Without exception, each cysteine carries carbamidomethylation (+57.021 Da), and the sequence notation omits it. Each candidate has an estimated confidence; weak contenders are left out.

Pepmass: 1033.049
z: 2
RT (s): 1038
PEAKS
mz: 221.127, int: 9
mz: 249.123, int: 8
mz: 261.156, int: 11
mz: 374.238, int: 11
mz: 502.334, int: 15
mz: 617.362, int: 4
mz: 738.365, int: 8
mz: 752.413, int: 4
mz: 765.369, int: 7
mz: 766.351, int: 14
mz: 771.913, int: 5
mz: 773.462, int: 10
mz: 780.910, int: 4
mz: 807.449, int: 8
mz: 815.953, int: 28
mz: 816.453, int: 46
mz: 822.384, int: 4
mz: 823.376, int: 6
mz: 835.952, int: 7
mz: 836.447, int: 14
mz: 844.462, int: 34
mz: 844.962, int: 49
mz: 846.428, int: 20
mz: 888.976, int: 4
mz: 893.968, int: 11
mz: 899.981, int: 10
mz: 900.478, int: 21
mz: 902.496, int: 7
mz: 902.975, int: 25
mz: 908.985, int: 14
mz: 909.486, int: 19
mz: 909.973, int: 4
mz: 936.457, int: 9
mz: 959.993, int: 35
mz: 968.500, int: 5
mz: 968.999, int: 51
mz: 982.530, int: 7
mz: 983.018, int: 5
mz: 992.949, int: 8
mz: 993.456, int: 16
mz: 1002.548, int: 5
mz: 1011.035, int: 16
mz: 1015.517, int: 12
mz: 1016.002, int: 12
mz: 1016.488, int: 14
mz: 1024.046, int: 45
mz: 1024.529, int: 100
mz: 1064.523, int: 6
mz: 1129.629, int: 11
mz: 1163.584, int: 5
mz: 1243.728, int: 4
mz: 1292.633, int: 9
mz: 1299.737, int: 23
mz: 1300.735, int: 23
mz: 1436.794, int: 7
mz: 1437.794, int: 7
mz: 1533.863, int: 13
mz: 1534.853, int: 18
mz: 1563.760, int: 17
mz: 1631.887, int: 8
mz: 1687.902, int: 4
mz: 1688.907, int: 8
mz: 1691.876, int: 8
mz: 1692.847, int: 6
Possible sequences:
#1 TFQ(+0.98)GPPHGIQVERDKLNK	0.70
Observed mass: 2064.083 Da
Peak labels:
ion	m/z
parent-NH3++	1024.529
y15++ isotope	844.962
y14++ isotope	816.453
parent-H2O++	1024.046
b17++	959.993
y15++	844.462
y14++	815.953
b16++	902.975
y11 isotope	1300.735
y11	1299.737
y16-NH3++	900.478
b15++	846.428
y16++ isotope	909.486
b14	1563.760
y4	502.334
y16++	908.985
b7	766.351
y15-NH3++ isotope	836.447
y13	1533.863
y2	261.156
y3	374.238
y9	1129.629
b16-H2O++	893.968
y16-H2O++	899.981
y6	773.462
b12	1292.633
a2	221.127
b9	936.457
b2	249.123
y14-NH3++	807.449
y15-NH3++	835.952
y7	902.496
y12 isotope	1437.794
y12	1436.794
y17++	982.530
b8	823.376
b10	1064.523
b11	1163.584
y5	617.362

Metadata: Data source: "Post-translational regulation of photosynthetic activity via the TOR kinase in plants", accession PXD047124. Sampled organism(s): Nicotiana benthamiana. Conditions of this sample: material: leaf; treatment: vehicle (DMSO). Enzyme used for proteolysis: trypsin. Instrument: Q Exactive, HCD.